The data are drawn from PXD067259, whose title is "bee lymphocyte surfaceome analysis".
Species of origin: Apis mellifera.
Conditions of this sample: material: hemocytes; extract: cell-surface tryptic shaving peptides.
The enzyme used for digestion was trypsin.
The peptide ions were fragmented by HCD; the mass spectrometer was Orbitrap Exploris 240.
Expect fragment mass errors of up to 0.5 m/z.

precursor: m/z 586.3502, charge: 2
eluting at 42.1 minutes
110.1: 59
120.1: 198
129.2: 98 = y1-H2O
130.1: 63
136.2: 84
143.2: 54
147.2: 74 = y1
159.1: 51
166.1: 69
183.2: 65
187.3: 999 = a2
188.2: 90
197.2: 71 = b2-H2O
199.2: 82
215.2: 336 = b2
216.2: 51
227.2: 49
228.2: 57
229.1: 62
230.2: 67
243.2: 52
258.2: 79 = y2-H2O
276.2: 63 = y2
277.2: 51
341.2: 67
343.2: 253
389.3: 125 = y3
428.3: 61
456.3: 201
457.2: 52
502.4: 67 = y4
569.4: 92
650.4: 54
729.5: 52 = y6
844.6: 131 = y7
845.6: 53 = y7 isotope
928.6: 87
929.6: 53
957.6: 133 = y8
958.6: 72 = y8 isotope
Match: TLIDNLLIEK
Conf.: very strong
PTMs: none
Calculated mass: 1170.6860 Da
Precursor error: -0.1 ppm
Intensity explained: 53%
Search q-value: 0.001
Protein's organism: Apis mellifera
Measured neutral mass: 1170.686 Da
Residues the ladder does not order: T1-L2, N5-L6